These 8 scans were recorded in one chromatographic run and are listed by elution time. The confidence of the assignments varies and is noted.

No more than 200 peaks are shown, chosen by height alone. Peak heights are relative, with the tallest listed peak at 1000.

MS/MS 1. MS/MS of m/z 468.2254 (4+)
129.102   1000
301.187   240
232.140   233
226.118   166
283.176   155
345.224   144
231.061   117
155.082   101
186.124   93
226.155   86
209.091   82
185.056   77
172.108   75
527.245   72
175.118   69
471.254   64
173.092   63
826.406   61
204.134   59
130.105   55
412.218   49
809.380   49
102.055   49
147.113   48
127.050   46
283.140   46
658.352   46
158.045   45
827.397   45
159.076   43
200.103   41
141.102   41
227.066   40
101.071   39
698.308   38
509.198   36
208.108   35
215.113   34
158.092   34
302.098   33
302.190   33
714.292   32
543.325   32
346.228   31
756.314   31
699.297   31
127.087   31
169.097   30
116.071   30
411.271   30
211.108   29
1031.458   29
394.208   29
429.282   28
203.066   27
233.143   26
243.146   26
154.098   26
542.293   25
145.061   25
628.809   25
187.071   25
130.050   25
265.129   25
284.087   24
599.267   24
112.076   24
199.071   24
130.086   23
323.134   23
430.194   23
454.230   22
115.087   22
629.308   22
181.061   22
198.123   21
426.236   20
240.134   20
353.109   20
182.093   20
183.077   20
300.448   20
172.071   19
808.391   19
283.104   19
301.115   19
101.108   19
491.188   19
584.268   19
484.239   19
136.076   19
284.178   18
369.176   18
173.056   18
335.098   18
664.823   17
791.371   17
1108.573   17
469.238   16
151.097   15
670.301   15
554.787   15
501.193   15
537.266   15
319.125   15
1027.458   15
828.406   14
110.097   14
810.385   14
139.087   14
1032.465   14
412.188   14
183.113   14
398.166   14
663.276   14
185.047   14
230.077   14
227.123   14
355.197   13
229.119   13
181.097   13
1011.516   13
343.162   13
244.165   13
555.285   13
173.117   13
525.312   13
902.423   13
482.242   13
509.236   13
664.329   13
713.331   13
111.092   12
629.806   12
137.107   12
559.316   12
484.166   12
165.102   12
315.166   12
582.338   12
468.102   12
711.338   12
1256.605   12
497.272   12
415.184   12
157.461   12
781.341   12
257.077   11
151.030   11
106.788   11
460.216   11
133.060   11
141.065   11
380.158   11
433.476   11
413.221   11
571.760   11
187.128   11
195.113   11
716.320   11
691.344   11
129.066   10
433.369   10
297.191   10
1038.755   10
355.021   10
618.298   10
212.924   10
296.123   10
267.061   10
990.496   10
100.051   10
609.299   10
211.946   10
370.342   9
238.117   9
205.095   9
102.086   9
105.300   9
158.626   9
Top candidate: LN[Deamidated]DAQAPKEEDN[Deamidated]NKPGK
Estimated probability: 35%
Next best: LNDAQ[Deamidated]APKEEDN[Deamidated]NKPGK [30%]; LNDAQAPKEEDN[Deamidated]NKPGK with an M+1 precursor [5%]; LN[Deamidated]DAQAPKEEDNN[Deamidated]KPGK [5%]
Observed mass: 1868.872 Da
Explained peaks (best match): 147.113 [y1], 204.134 [y2], 301.187 [y3], 151.097 [y3++], 429.282 [y4], 543.325 [y5], 658.352 [y6], 902.423 [y8], 1031.458 [y9], 1256.605 [y11], 628.809 [y11++], 664.329 [y12++], 229.119 [b2], 415.184 [b4], 129.102 [y1-H2O], 130.086 [y1-NH3], 186.124 [y2-H2O], 283.176 [y3-H2O], 411.271 [y4-H2O], 211.108 [b2-H2O], 101.071 [imm. Q], 101.108 [imm. K], 102.055 [imm. E], 130.105 [y1-H2O M+1], 187.128 [y2-H2O M+1], 284.178 [y3-H2O M+1], 302.190 [y3 M+1], 629.308 [y11++ M+1], 629.806 [y11++ M+2], 1032.465 [y9 M+1]

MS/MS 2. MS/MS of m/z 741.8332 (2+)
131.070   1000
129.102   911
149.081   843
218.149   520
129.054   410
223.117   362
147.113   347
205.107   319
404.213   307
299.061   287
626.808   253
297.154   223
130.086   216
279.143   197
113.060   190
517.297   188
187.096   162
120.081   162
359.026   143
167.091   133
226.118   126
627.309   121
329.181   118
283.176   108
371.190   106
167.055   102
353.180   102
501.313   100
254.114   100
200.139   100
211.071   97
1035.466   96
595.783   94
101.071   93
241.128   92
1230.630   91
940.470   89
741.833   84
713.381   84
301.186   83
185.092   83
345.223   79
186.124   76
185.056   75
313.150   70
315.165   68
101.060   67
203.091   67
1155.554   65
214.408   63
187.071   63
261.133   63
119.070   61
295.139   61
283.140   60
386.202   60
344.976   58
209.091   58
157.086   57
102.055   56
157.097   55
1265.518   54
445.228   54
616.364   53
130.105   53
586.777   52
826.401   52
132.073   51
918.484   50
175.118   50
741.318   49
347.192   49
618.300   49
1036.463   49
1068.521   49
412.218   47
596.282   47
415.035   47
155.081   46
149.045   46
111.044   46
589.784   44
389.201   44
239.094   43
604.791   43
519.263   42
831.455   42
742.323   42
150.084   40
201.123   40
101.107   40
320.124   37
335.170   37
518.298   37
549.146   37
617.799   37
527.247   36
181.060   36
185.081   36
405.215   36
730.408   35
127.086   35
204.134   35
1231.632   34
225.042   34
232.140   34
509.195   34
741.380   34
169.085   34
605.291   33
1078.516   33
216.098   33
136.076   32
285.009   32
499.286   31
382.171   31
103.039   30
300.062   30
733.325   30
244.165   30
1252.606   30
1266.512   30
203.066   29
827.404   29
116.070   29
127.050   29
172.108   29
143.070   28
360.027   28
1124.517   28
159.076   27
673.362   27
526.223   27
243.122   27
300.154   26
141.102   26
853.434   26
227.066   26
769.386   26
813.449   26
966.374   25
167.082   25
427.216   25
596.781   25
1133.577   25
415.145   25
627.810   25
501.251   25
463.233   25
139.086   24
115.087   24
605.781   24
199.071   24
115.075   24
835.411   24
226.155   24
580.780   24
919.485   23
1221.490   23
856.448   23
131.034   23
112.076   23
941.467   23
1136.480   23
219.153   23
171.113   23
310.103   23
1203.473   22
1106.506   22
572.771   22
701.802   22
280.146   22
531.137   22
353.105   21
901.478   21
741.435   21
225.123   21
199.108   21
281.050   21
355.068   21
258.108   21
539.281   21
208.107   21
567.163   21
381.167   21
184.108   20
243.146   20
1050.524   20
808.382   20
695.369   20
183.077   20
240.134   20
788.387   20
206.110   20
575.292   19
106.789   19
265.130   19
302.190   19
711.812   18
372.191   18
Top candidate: unidentified
Observed mass: 1481.652 Da

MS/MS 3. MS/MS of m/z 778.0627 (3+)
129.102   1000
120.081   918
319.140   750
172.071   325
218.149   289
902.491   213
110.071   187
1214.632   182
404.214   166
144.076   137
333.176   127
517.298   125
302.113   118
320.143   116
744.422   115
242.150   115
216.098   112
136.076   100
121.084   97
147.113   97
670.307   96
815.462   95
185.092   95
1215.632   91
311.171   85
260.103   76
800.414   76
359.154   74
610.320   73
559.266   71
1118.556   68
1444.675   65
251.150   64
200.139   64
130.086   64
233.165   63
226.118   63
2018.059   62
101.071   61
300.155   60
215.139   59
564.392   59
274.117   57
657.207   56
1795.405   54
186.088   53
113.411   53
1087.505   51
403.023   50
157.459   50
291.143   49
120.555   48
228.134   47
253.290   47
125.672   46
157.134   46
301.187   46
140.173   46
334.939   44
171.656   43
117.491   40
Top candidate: NGFIQSLKDDPSQSANLLADAK
Estimated probability: 75%
Next best: n/a
Observed mass: 2331.166 Da
Explained peaks: 147.113 [y1], 218.149 [y2], 333.176 [y3], 404.214 [y4], 517.298 [y5], 744.422 [y7], 815.462 [y8], 902.491 [y9], 1214.632 [y12], 1444.675 [y14], 172.071 [b2], 319.140 [b3], 1118.556 [b10], 129.102 [y1-H2O], 130.086 [y1-NH3], 200.139 [y2-H2O], 302.113 [b3-NH3], 144.076 [a2], 291.143 [a3], 185.092 [int. PS], 186.088 [int. AN], 216.098 [int. QS], 228.134 [int. NL], 242.150 [int. IQ], 300.155 [int. LAD], 359.154 [int. KDD], 101.071 [imm. Q], 120.081 [imm. F], 121.084 [imm. F M+1], 320.143 [b3 M+1], 1215.632 [y12 M+1]

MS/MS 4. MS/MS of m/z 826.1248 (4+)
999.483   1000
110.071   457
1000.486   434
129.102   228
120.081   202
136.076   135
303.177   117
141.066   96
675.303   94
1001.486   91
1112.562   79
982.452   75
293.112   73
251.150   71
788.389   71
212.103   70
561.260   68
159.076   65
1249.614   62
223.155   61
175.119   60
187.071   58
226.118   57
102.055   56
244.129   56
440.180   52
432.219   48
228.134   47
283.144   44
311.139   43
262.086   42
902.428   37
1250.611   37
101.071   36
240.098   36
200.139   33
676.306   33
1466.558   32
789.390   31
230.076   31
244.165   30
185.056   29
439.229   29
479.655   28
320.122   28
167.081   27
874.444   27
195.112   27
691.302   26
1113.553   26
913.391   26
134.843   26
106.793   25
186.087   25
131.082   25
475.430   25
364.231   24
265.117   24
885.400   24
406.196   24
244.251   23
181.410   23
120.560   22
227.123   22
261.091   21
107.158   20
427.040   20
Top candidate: ADN[Deamidated]NFNKEQQNAFYEILNM[Oxidation]PNLNEEQR with an M+1 precursor
Estimated probability: 10%
Next best: ADNNFNKEQQNAFYEILN[Deamidated]M[Oxidation]PNLNEEQR with an M+1 precursor [10%]; ADNN[Deamidated]FNKEQQN[Deamidated]AFYEILNM[Oxidation]PNLNEEQR [5%]; ADN[Deamidated]NFNKEQQN[Deamidated]AFYEILNM[Oxidation]PNLNEEQR [5%]
Observed mass: 3300.470 Da (M+1 peak)
Explained peaks (best match): 175.119 [y1], 303.177 [y2], 432.219 [y3], 561.260 [y4], 675.303 [y5], 788.389 [y6], 902.428 [y7], 999.483 [y8], 187.071 [b2], 885.400 [y7-NH3], 982.452 [y8-NH3], 159.076 [a2], 186.087 [int. NA], 200.139 [int. LN-CO], 212.103 [int. PN], 228.134 [int. LN], 230.076 [int. N[Deamidated]N], 262.086 [int. NM[Oxidation]], 265.117 [int. YE-CO], 283.144 [int. FY-CO], 293.112 [int. YE], 311.139 [int. FY], 406.196 [int. YEI], 439.229 [int. PNLN], 440.180 [int. FYE], 101.071 [imm. Q], 102.055 [imm. E], 120.081 [imm. F], 136.076 [imm. Y], 676.306 [y5 M+1], 789.390 [y6 M+1], 1000.486 [y8 M+1], 1001.486 [y8 M+2]

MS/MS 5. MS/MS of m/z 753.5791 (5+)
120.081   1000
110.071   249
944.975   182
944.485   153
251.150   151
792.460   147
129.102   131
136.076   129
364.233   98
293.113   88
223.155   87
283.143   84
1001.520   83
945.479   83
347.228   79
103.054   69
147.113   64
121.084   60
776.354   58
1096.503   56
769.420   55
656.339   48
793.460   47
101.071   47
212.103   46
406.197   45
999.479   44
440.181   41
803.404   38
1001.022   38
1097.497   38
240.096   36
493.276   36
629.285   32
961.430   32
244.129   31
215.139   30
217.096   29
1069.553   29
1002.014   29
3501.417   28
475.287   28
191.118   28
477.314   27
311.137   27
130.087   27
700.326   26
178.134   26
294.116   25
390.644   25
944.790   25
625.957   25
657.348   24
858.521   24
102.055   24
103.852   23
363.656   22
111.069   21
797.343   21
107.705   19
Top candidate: FN[Deamidated]KEQQNAFYEILHLPNLNEEQRN[Deamidated]GFIQSLK
Estimated probability: 45%
Next best: FNKEQQ[Deamidated]NAFYEILHLPNLNEEQRN[Deamidated]GFIQSLK [15%]; FNKEQ[Deamidated]QNAFYEILHLPNLNEEQRN[Deamidated]GFIQSLK [15%]
The fragments leave the site open.
Observed mass: 3762.859 Da
Explained peaks (best match): 147.113 [y1], 347.228 [y3], 475.287 [y4], 792.460 [y7], 944.485 [y16++], 1001.022 [y17++], 1069.553 [y18++], 776.354 [b6], 961.430 [b8], 129.102 [y1-H2O], 130.087 [y1-NH3], 212.103 [int. PN], 223.155 [int. LH-CO], 244.129 [int. N[Deamidated]K], 251.150 [int. LH], 283.143 [int. FY-CO], 293.113 [int. YE], 311.137 [int. FY], 364.233 [int. ILH], 406.197 [int. YEI], 440.181 [int. FYE], 477.314 [int. ILHL], 493.276 [int. EILH], 101.071 [imm. Q], 102.055 [imm. E], 110.071 [imm. H], 120.081 [imm. F], 136.076 [imm. Y], 121.084 [imm. F M+1], 294.116 [int. YE M+1], 793.460 [y7 M+1], 1001.520 [y17++ M+1], 1002.014 [y17++ M+2]

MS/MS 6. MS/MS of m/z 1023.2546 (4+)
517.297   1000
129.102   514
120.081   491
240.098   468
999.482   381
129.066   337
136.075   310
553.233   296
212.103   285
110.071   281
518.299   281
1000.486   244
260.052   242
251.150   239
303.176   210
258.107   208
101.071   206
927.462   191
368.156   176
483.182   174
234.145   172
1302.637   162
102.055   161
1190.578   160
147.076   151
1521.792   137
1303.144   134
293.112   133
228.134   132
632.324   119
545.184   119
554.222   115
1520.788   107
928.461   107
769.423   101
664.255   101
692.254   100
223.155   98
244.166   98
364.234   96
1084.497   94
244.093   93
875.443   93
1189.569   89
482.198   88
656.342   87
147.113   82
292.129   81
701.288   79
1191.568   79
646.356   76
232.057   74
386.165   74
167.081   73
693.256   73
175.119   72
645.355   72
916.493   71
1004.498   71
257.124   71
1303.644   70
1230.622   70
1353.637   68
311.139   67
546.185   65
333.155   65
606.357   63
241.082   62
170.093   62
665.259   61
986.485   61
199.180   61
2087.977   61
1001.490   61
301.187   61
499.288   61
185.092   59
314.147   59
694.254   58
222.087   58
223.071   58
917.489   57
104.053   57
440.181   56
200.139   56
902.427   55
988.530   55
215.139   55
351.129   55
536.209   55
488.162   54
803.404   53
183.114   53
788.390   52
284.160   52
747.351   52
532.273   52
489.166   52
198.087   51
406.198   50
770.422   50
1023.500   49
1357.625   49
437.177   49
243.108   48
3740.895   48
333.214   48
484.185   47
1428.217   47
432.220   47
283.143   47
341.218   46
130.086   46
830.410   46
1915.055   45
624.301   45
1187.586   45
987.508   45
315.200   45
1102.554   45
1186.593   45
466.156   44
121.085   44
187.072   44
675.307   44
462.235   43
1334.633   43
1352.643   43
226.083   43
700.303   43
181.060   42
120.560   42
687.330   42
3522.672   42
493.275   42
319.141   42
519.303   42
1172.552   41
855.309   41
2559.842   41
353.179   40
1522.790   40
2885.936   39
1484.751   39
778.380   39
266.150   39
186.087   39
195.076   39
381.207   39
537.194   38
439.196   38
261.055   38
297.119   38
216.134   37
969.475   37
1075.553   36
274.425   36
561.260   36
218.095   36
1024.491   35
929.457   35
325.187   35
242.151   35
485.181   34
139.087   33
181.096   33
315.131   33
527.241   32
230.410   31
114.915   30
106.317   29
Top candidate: EQQNAFYEILHLPN[Deamidated]LTEEQRN[Deamidated]GFIQSLKDDPSVSK
Estimated probability: 55%
Next best: EQQNAFYEILHLPNLTEEQ[Deamidated]RN[Deamidated]GFIQSLKDDPSVSK [15%]; EQQNAFYEILHLPNLTEEQRN[Deamidated]GFIQ[Deamidated]SLKDDPSVSK [10%]
The fragments leave the site open.
Observed mass: 4088.989 Da
Explained peaks (best match): 147.113 [y1], 234.145 [y2], 333.214 [y3], 517.297 [y5], 632.324 [y6], 747.351 [y7], 875.443 [y8], 988.530 [y9], 1075.553 [y10], 1520.788 [y14], 1302.637 [y23++], 258.107 [b2], 386.165 [b3], 687.330 [b11++], 129.102 [y1-H2O], 130.086 [y1-NH3], 216.134 [y2-H2O], 315.200 [y3-H2O], 499.288 [y5-H2O], 1186.593 [y11-NH3], 1187.586 [y21-H2O++], 240.098 [b2-H2O], 241.082 [b2-NH3], 368.156 [b3-H2O], 482.198 [b4-H2O], 483.182 [b4-NH3], 553.233 [b5-H2O], 554.222 [b5-NH3], 700.303 [b6-H2O], 701.288 [b6-NH3], 102.055 [a1], 167.081 [int. PS-H2O], 185.092 [int. PS], 186.087 [int. NA], 215.139 [int. LT], 223.155 [int. LH-CO], 242.151 [int. IQ], 243.108 [int. QN], 251.150 [int. LH], 257.124 [int. QQ], 266.150 [int. PSV-H2O], 283.143 [int. FY-CO], 284.160 [int. PSV], 293.112 [int. YE], 311.139 [int. FY], 314.147 [int. QNA], 333.155 [int. NAF], 364.234 [int. ILH], 406.198 [int. YEI], 440.181 [int. FYE], 493.275 [int. EILH], 101.071 [imm. Q], 110.071 [imm. H], 120.081 [imm. F], 136.075 [imm. Y], 121.085 [imm. F M+1], 484.185 [b4-NH3 M+1], 518.299 [y5 M+1], 519.303 [y5 M+2], 1303.144 [y23++ M+1], 1303.644 [y23++ M+2], 1521.792 [y14 M+1], 1522.790 [y14 M+2]

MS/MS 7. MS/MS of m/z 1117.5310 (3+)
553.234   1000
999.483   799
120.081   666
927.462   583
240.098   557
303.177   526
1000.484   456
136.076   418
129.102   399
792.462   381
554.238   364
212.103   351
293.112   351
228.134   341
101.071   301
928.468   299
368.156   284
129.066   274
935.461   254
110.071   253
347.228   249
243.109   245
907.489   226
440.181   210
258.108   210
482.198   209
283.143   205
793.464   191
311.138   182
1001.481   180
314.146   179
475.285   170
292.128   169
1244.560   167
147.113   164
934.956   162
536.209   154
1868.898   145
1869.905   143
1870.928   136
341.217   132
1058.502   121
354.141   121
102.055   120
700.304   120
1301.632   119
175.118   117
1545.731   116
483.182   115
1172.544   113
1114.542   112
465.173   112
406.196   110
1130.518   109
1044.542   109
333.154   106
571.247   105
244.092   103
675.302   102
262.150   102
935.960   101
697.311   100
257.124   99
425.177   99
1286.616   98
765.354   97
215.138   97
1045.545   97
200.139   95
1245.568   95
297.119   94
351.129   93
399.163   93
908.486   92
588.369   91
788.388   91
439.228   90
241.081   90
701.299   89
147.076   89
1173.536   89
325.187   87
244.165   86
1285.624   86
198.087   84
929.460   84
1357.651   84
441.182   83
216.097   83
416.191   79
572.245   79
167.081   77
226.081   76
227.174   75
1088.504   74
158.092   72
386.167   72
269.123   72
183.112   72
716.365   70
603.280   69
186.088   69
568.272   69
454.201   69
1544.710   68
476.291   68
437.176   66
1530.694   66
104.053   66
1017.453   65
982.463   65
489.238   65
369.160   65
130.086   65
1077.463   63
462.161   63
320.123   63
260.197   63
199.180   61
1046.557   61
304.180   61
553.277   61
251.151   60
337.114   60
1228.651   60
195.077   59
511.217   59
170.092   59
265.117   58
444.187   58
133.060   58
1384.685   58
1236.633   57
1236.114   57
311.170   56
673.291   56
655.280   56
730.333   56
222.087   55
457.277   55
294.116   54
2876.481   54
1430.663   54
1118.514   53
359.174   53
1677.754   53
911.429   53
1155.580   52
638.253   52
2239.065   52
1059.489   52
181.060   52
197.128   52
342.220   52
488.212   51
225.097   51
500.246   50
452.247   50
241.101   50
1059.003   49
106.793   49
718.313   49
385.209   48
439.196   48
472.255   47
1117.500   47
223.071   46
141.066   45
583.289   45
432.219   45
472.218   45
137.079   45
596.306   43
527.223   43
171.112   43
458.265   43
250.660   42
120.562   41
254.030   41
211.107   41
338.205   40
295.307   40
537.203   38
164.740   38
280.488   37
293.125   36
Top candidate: EQQNAFYEILNMPNLNEEQRN[Ammonia-loss]GFIQSLK
Estimated probability: 25%
Next best: EQQNAFYEILNMPNLNEEQ[Ammonia-loss]RNGFIQSLK [5%]
The fragments leave the site open.
Observed mass: 3349.571 Da
Explained peaks (best match): 147.113 [y1], 260.197 [y2], 347.228 [y3], 475.285 [y4], 588.369 [y5], 792.462 [y7], 716.365 [y12++], 935.461 [y16++], 1114.542 [y19++], 258.108 [b2], 386.167 [b3], 571.247 [b5], 718.313 [b6], 129.102 [y1-H2O], 130.086 [y1-NH3], 457.277 [y4-H2O], 458.265 [y4-NH3], 240.098 [b2-H2O], 241.081 [b2-NH3], 368.156 [b3-H2O], 482.198 [b4-H2O], 483.182 [b4-NH3], 553.234 [b5-H2O], 700.304 [b6-H2O], 102.055 [a1], 314.146 [int. QNA], 325.187 [int. PNL], 333.154 [int. NAF], 341.217 [int. ILN], 359.174 [int. LNM], 406.196 [int. YEI], 439.228 [int. PNLN], 440.181 [int. FYE], 472.255 [int. ILNM], 511.217 [int. AFYE], 568.272 [int. PNLNE], 697.311 [int. PNLNEE], 101.071 [imm. Q], 104.053 [imm. M], 120.081 [imm. F], 136.076 [imm. Y], 137.079 [imm. Y M+1], 241.101 [b2-H2O M+1], 342.220 [int. ILN M+1], 369.160 [b3-H2O M+1], 441.182 [int. FYE M+1], 476.291 [y4 M+1], 554.238 [b5-H2O M+1], 572.245 [b5 M+1], 793.464 [y7 M+1], 935.960 [y16++ M+1]

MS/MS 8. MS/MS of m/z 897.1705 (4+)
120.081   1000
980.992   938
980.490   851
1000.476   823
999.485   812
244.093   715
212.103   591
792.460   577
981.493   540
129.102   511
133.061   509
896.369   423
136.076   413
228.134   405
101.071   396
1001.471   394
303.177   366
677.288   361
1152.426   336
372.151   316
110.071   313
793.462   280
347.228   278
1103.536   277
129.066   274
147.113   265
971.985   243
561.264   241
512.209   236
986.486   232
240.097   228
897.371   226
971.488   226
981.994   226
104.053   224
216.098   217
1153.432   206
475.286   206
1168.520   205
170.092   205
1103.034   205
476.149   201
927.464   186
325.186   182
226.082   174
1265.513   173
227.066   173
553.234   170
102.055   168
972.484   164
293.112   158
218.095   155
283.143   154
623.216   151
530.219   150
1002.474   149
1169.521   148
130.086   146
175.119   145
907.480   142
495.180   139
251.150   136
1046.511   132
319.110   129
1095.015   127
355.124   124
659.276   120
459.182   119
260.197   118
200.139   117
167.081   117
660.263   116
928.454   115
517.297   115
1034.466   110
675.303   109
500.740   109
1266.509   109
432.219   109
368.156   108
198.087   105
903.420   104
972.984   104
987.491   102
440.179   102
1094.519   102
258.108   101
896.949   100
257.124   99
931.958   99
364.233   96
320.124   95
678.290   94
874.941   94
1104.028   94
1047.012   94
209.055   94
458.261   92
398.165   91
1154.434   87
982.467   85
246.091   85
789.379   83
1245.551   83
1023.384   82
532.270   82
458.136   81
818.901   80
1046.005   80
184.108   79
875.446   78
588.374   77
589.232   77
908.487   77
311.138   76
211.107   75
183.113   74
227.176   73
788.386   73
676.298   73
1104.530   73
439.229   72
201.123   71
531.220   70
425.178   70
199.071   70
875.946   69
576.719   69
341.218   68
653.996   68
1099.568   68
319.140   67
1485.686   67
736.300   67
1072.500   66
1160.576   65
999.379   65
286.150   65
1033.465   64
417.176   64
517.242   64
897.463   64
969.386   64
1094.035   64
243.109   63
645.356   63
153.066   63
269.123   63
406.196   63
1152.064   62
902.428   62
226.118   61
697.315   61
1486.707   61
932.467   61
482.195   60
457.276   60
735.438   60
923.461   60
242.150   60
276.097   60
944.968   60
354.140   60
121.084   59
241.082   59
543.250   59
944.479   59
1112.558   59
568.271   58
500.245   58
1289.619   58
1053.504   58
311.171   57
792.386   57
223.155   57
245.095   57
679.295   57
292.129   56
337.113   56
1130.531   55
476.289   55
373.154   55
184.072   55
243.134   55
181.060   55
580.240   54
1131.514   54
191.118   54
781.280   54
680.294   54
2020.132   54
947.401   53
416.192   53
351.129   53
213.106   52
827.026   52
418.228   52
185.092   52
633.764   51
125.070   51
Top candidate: ADAQQN[Deamidated]KFNKDQQSAFYEILNMPN[Deamidated]LNEEQR
Estimated probability: 20%
Next best: ADAQQNKFN[Deamidated]KDQQSAFYEILNMPN[Deamidated]LNEEQR [15%]; ADAQQNKFNKDQQ[Deamidated]SAFYEILNMPN[Deamidated]LNEEQR [10%]; ADAQQNKFNKDQ[Deamidated]QSAFYEILNMPN[Deamidated]LNEEQR [10%]
The fragments leave the site open.
Observed mass: 3584.653 Da
Explained peaks (best match): 175.119 [y1], 303.177 [y2], 432.219 [y3], 561.264 [y4], 675.303 [y5], 788.386 [y6], 903.420 [y7], 1000.476 [y8], 500.740 [y8++], 1131.514 [y9], 1245.551 [y10], 986.486 [y24+++], 258.108 [b3], 286.150 [y2-NH3], 543.250 [y4-H2O], 982.467 [y8-H2O], 240.097 [b3-H2O], 368.156 [b4-H2O], 341.218 [int. ILN], 372.151 [int. QQN[Deamidated]], 406.196 [int. YEI], 440.179 [int. FYE], 459.182 [int. DQQS], 500.245 [int. QQN[Deamidated]K], 101.071 [imm. Q], 102.055 [imm. E], 104.053 [imm. M], 120.081 [imm. F], 136.076 [imm. Y], 121.084 [imm. F M+1], 373.154 [int. QQN[Deamidated] M+1], 1001.471 [y8 M+1], 1002.474 [y8 M+2]

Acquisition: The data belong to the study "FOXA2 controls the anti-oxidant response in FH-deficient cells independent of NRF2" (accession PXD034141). The sample was sourced from Mus musculus. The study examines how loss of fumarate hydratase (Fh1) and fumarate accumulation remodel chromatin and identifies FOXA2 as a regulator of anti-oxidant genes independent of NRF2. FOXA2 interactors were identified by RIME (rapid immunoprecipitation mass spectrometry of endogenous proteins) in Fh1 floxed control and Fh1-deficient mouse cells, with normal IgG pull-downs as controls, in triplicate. Experimental condition: strain: Fh1fl/fl cell line; material: cells; genotype: wild type (Fh1 floxed); treatment: normal IgG pull-down; time: 48 hours culture; extract: RIME immunoprecipitation, on-bead tryptic digest. Digest: trypsin. Instrument = Q Exactive HF; fragmentation = HCD.